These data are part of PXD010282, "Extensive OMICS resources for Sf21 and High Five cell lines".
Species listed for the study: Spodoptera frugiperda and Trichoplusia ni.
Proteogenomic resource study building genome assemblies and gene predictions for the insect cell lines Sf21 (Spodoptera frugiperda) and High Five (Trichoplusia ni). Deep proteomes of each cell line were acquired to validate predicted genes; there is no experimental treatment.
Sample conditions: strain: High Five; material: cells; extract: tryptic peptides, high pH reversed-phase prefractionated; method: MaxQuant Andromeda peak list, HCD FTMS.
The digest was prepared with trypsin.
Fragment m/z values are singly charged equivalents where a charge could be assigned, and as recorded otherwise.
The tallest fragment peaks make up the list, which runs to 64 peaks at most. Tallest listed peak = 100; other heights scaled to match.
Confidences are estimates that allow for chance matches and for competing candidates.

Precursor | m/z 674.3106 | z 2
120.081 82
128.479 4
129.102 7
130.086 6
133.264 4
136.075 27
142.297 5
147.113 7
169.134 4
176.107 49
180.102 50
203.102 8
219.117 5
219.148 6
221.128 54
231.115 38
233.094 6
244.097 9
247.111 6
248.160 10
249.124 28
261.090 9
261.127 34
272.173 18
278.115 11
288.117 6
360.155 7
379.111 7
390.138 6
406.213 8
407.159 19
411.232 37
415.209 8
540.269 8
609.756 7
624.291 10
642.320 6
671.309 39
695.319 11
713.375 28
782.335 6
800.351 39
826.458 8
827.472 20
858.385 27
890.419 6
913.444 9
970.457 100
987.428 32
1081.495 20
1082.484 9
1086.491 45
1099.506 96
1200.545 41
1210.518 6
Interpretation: FTEGLEMEYTK - 0.99
Modifications: none
Matched intensity: 60%
Bonds covered: 10 of 10
Protein: Very-long-chain 3-oxoacyl-CoA reductase (LOC113494127, A0A7E5VIC9)
Position in protein: 210-220
Organism: Trichoplusia ni
Residues the ladder does not order: none
Matched peaks: 120.081: immonium F, 129.102: y1-H2O, 130.086: y1-NH3, 136.075: immonium Y, 147.113: y1, 221.128: a2, 231.115: b2-H2O, 233.094: int EM-CO, 248.160: y2, 249.124: b2, 261.090: int EM, 288.117: int TEG, 360.155: b3-H2O, 411.232: y3, 540.269: y4, 671.309: y5, 782.335: y6-H2O, 800.351: y6, 913.444: y7, 970.457: y8, 1081.495: y9-H2O, 1082.484: y9-NH3, 1099.506: y9, 1200.545: y10